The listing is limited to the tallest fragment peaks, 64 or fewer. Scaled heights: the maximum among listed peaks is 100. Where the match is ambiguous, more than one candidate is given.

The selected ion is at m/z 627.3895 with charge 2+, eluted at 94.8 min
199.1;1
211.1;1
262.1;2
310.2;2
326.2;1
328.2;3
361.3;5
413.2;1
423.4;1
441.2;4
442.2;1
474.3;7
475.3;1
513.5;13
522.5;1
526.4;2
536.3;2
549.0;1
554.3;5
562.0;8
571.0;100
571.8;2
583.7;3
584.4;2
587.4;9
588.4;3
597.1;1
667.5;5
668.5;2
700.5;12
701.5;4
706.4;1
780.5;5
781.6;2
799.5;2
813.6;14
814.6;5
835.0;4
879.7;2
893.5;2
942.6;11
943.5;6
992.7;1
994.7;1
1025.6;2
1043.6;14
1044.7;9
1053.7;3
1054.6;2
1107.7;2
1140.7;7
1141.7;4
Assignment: IPTELLLIVDK
Probability correct: 0.99
Formula: C59H104N12O17
Share of listed intensity explained: 86%
Source protein: Lon protease (lon, Q600B5)
Species: Mesomycoplasma hyopneumoniae
Order not fixed by the main ion series: D10-K11
Assigned peaks: 262.1: y2+ +DK | 361.3: y3+ +V | 474.3: y4+ +I | 587.4: y5+ +L | 700.5: y6+ +L | 813.6: y7+ +L | 942.6: y8+ +E | 1043.6: y9+ +T | 1140.7: y10+ +P | 571.0: y10++ | 441.2: b4+ | 554.3: b5+ +L | 667.5: b6+ +L | 780.5: b7+ +L | 992.7: b9+ +IV | 513.5: y9-H2O++ | 562.0: y10-H2O++ | 442.2: b4+ 13C | 475.3: y4+ 13C | 588.4: y5+ 13C | 668.5: b6+ 13C | 701.5: y6+ 13C | 781.6: b7+ 13C | 814.6: y7+ 13C | 943.5: y8+ 13C | 1044.7: y9+ 13C | 1141.7: y10+ 13C

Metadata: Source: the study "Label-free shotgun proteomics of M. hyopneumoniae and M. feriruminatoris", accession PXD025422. Organisms in this study: Mesomycoplasma hyopneumoniae 232 and Mycoplasma feriruminatoris. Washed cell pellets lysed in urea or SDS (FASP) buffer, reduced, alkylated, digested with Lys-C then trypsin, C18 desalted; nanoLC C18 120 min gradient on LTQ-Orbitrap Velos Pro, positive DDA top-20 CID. Recorded for this sample: strain: 232; material: cells; medium: Hayflick medium without glucose with 0.5% sodium pyruvate; time: 48 h growth. Digested with trypsin. Fragmentation: CID; instrument: LTQ Orbitrap Velos. Fragments were measured at unit resolution, so match them within 0.5 m/z.